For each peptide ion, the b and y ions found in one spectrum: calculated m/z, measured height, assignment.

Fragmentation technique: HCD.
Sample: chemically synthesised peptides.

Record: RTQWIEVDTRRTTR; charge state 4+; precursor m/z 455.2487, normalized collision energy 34
175.1190 : 30 "y1"
193.6110 : 1 "b3++"
230.4770 : 1 "y5+++"
258.1561 : 11 "b2"
264.1596 : 100 "y6+++"
267.1613 : 2 "y4++"
276.1666 : 3 "y2"
286.6506 : 7 "b4++"
302.5019 : 4 "y7+++"
335.5247 : 34 "y8+++"
343.1927 : 2 "b5++"
345.2119 : 2 "y5++"
377.2143 : 5 "y3"
378.5389 : 10 "y9+++"
386.2146 : 68 "b3"
395.7357 : 27 "y6++"
416.2336 : 8 "y10+++"
453.2492 : 8 "y7++"
478.2600 : 4 "y11+++"
481.2601 : 3 "b11+++"
502.7834 : 18 "y8++"
533.3154 : 1 "y4"
554.6288 : 6 "y13+++"
567.3047 : 49 "y9++"
572.2939 : 62 "b4"
623.8467 : 17 "y10++"
685.3780 : 7 "b5"
716.8864 : 2 "y11++"
814.4206 : 9 "b6"
1028.5160 : 12 "b8"

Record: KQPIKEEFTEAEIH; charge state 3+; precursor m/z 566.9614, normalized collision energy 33
156.0768 : 100 "y1"
257.1608 : 7 "b2"
269.1608 : 16 "y2"
354.2136 : 1 "b3"
362.7213 : 1 "b6++"
398.2034 : 3 "y3"
427.2425 : 1 "b7++"
467.2976 : 2 "b4"
469.2405 : 4 "y4"
500.7767 : 1 "b8++"
595.3926 : 1 "b5"
598.2831 : 4 "y5"
615.8219 : 1 "b10++"
616.7933 : 6 "y10++"
651.3405 : 1 "b11++"
673.3353 : 2 "y11++"
699.3308 : 5 "y6"
721.8618 : 7 "y12++"
846.3992 : 3 "y7"
853.4778 : 1 "b7"
975.4418 : 2 "y8"
1104.4844 : 2 "y9"
1232.5793 : 2 "y10"

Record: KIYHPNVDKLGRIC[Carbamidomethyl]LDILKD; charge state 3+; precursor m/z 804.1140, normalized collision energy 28
134.0448 : 4 "y1"
242.1863 : 14 "b2"
262.1397 : 43 "y2"
375.2238 : 12 "y3"
405.2496 : 4 "b3"
488.3079 : 6 "y4"
542.3085 : 35 "b4"
711.4042 : 6 "b12++"
722.4213 : 10 "y12++"
935.0168 : 43 "y16++"
962.0171 : 53 "b16++"
967.4996 : 10 "b8"
1003.5462 : 14 "y17++"
1018.5591 : 52 "b17++"
1075.1012 : 100 "b18++"
1085.0779 : 12 "y18++"

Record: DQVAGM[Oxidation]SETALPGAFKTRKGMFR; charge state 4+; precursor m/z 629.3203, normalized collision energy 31
175.1190 : 15 "y1"
244.0928 : 50 "b2"
343.1612 : 11 "b3"
414.1983 : 2 "b4"
465.9275 : 12 "y12+++"
510.2493 : 1 "y4"
585.8318 : 3 "y9++"
618.2552 : 1 "b6"
621.3504 : 4 "y10++"
638.3443 : 2 "y5"
649.8611 : 9 "y11++"
698.3875 : 100 "y12++"
754.9296 : 14 "y13++"
790.4481 : 15 "y14++"
840.9720 : 23 "y15++"
905.4933 : 5 "y16++"
949.0093 : 12 "y17++"
1051.0377 : 1 "y19++"

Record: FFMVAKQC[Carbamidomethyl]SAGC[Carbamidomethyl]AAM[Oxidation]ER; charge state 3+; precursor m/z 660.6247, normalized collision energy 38
175.1190 : 40 "y1"
295.1441 : 100 "b2"
304.1616 : 16 "y2"
426.1846 : 20 "b3"
451.1969 : 5 "y3"
522.2341 : 24 "y4"
593.2712 : 24 "y5"
692.7919 : 6 "y12++"
728.3105 : 7 "y13++"
753.3018 : 7 "y6"
810.3233 : 39 "y7"
881.3604 : 13 "y8"
968.3925 : 22 "y9"
1128.4231 : 32 "y10"
1256.4817 : 12 "y11"

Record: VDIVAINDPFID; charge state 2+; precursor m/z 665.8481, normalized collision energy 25
134.0448 : 5 "y1"
215.1026 : 12 "b2"
247.1288 : 58 "y2"
328.1867 : 57 "b3"
394.1973 : 5 "y3"
427.2551 : 27 "b4"
491.2500 : 68 "y4"
498.2922 : 63 "b5"
606.2770 : 23 "y5"
611.3763 : 45 "b6"
720.3199 : 40 "y6"
725.4192 : 13 "b7"
833.4039 : 24 "y7"
840.4462 : 42 "b8"
904.4411 : 28 "y8"
937.4989 : 14 "b9"
1003.5095 : 6 "y9"
1084.5674 : 100 "b10"

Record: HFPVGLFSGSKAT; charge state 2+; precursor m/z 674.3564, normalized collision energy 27
191.1026 : 1 "y2"
285.1346 : 100 "b2"
319.1976 : 3 "y3"
399.7185 : 1 "b7++"
406.2296 : 1 "y4"
434.2322 : 1 "y9++"
463.2511 : 2 "y5"
481.2558 : 3 "b4"
532.2928 : 4 "y11++"
538.2772 : 1 "b5"
550.2831 : 4 "y6"
579.3087 : 1 "b11++"
605.8270 : 13 "y12++"
614.8273 : 14 "b12++"
651.3613 : 4 "b6"
697.3515 : 4 "y7"
798.4297 : 3 "b7"
810.4356 : 1 "y8"
867.4570 : 5 "y9"
885.4617 : 2 "b8"
942.4832 : 3 "b9"
966.5255 : 2 "y10"
1029.5153 : 9 "b10"
1063.5782 : 91 "y11"
1157.6102 : 2 "b11"
1210.6466 : 6 "y12"

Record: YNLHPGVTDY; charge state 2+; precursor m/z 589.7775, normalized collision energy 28
182.0812 : 100 "y1"
278.1135 : 37 "b2"
297.1081 : 74 "y2"
341.6690 : 1 "b6++"
391.1976 : 11 "b3"
391.2032 : 11 "b7++"
398.1558 : 17 "y3"
441.7271 : 4 "b8++"
497.2242 : 1 "y4"
499.2405 : 23 "b9++"
508.2458 : 1 "y9++"
528.2565 : 65 "b4"
554.2457 : 1 "y5"
625.3093 : 2 "b5"
651.2985 : 48 "y6"
682.3307 : 7 "b6"
781.3992 : 46 "b7"
788.3574 : 10 "y7"
882.4468 : 27 "b8"
901.4414 : 18 "y8"
997.4738 : 65 "b9"
1015.4843 : 15 "y9"

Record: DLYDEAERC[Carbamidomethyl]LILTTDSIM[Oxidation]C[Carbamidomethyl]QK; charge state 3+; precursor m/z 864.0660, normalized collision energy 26
147.1128 : 19 "y1"
229.1183 : 21 "b2"
275.1714 : 3 "y2"
392.1816 : 6 "b3"
435.2020 : 28 "y3"
496.7196 : 3 "b8++"
499.7177 : 12 "y8++"
507.2086 : 4 "b4"
550.2416 : 24 "y9++"
576.7349 : 52 "b9++"
582.2374 : 38 "y4"
606.7836 : 19 "y10++"
633.2770 : 69 "b10++"
636.2512 : 3 "b5"
689.8190 : 69 "b11++"
695.3215 : 21 "y5"
746.3610 : 26 "b12++"
782.3535 : 51 "y6"
796.8849 : 24 "b13++"
847.4087 : 3 "b14++"
877.9335 : 3 "y14++"
897.3805 : 81 "y7"
942.4548 : 3 "y15++"
948.4382 : 4 "b16++"
977.9734 : 9 "y16++"
992.4319 : 8 "b8"
998.4282 : 86 "y8"
1042.4946 : 9 "y17++"
1099.4758 : 100 "y9"
1152.4626 : 35 "b9"
1181.5398 : 15 "y19++"
1212.5599 : 70 "y10"
1265.5466 : 81 "b10"
1325.6439 : 9 "y11"
1378.6307 : 64 "b11"
1491.7148 : 23 "b12"

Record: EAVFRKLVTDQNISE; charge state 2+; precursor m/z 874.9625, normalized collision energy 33
148.0604 : 12 "y1"
201.0870 : 58 "b2"
235.0925 : 45 "y2"
300.1554 : 22 "b3"
348.1765 : 6 "y3"
422.7556 : 2 "b7++"
447.2238 : 2 "b4"
462.2195 : 2 "y4"
472.2898 : 3 "b8++"
522.8137 : 5 "b9++"
580.3271 : 36 "b10++"
590.2780 : 3 "y5"
603.3250 : 24 "b5"
644.3564 : 19 "b11++"
651.8542 : 4 "y11++"
701.3779 : 100 "b12++"
731.4199 : 30 "b6"
757.9199 : 26 "b13++"
774.9227 : 2 "y13++"
801.4359 : 7 "b14++"
810.4412 : 3 "y14++"
844.5040 : 41 "b7"
943.5724 : 57 "b8"
1044.6200 : 13 "b9"
1146.6001 : 2 "y10"
1159.6470 : 59 "b10"
1287.7056 : 19 "b11"
1302.7012 : 4 "y11"
1401.7485 : 20 "b12"
1449.7697 : 3 "y12"
1514.8325 : 2 "b13"

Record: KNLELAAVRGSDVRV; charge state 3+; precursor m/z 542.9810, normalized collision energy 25
118.0863 : 1 "y1"
243.1396 : 3 "b4++"
243.1452 : 3 "b2"
274.1874 : 3 "y2"
356.2292 : 2 "b3"
373.2558 : 73 "y3"
479.7751 : 2 "y9++"
485.2718 : 2 "b4"
498.3035 : 1 "b9++"
515.2936 : 5 "y10++"
571.8356 : 8 "y11++"
627.8437 : 100 "b12++"
632.3362 : 1 "y6"
636.3569 : 21 "y12++"
692.8990 : 26 "y13++"
749.9205 : 72 "y14++"

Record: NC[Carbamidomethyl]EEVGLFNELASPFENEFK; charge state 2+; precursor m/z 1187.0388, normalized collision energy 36
147.1128 : 11 "y1"
275.0808 : 100 "b2"
294.1812 : 27 "y2"
404.1234 : 65 "b3"
423.2238 : 10 "y3"
533.1660 : 48 "b4"
537.2667 : 35 "y4"
632.2344 : 5 "b5"
666.3093 : 27 "y5"
689.2559 : 8 "b6"
813.3777 : 7 "y6"
910.4305 : 92 "y7"
997.4625 : 48 "y8"
1068.4996 : 28 "y9"
1181.5837 : 11 "y10"
1310.6263 : 6 "y11"
1424.6692 : 7 "y12"
1571.7377 : 6 "y13"
1741.8431 : 5 "y15"

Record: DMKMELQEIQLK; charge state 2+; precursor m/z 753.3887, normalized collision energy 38
147.1128 : 83 "y1"
247.0747 : 19 "b2"
260.1969 : 100 "y2"
374.6721 : 2 "b6++"
375.1697 : 27 "b3"
388.2554 : 85 "y3"
436.2660 : 1 "y7++"
438.7013 : 7 "b7++"
501.3395 : 84 "y4"
503.2226 : 14 "b8++"
506.2101 : 80 "b4"
630.3821 : 61 "y5"
635.2527 : 43 "b5"
695.8752 : 3 "y11++"
748.3368 : 23 "b6"
758.4407 : 35 "y6"
871.5247 : 50 "y7"
876.3954 : 12 "b7"
1000.5673 : 54 "y8"
1005.4380 : 22 "b8"
1118.5221 : 6 "b9"
1131.6078 : 65 "y9"
1246.5806 : 3 "b10"
1259.7028 : 10 "y10"

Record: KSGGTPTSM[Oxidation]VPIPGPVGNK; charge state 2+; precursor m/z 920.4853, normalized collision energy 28
147.1128 : 2 "y1"
261.1557 : 2 "y2"
318.1772 : 12 "y3"
431.2249 : 16 "b5"
514.2984 : 9 "y5"
571.3198 : 6 "y6"
629.3253 : 2 "b7"
668.3726 : 100 "y7"
705.3765 : 6 "y14++"
847.4326 : 6 "b18++"
856.4378 : 6 "y18++"
863.3928 : 4 "b9"
878.5094 : 30 "y9"
962.4612 : 17 "b10"
977.5778 : 6 "y10"
1172.5980 : 44 "b12"
1409.7457 : 13 "y14"